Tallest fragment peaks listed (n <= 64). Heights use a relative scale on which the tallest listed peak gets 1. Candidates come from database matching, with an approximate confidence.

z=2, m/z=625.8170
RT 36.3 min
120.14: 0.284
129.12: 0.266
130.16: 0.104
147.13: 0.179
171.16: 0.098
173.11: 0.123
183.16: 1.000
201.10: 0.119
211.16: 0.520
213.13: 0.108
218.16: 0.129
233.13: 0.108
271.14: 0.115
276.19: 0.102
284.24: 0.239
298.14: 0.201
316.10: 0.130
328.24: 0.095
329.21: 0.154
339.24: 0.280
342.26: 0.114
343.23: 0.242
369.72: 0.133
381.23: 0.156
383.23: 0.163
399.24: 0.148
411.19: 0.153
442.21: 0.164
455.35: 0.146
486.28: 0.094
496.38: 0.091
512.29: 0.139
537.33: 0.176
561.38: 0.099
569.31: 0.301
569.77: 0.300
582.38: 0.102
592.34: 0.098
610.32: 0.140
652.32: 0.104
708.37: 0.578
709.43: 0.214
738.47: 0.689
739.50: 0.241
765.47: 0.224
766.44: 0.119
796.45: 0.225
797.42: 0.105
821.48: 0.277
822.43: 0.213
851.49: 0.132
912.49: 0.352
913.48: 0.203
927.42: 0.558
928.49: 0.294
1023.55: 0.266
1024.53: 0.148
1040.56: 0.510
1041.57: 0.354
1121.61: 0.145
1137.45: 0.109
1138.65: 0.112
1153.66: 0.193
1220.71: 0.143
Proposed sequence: IPIMWNDFSK [0.99]
PTMs: none
Formula: C59H87N13O15S
Mass error: +2.3 ppm
Bond coverage: 8 of 9
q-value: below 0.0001
Source protein: Methyltransferase type 11 (Nmar_1366, A9A2M3)
Residues: 49-58
Species: Nitrosopumilus maritimus
Labelled peaks:
120.14: F immonium
129.12: y1-H2O
147.13: y1
183.16: a2
211.16: b2
381.23: y3
455.35: b4
496.38: y4
569.31: y9++
592.34: y5-H2O
610.32: y5
738.47: b6-NH3
739.50: b6-NH3 13C
796.45: y6
797.42: y6 13C
927.42: y7
928.49: y7 13C
1023.55: y8-NH3
1024.53: y8-NH3 13C
1040.56: y8
1041.57: y8 13C
1137.45: y9

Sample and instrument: Sample source (organism): Nitrosopumilus maritimus SCM1. Conditions of this sample: strain: SCM1; material: whole cells; medium: trace metal clean medium with 1 mM ammonia. Proteolytic enzyme: trypsin. Acquired on Orbitrap Fusion. Fragment m/z values are accurate only to about 0.5.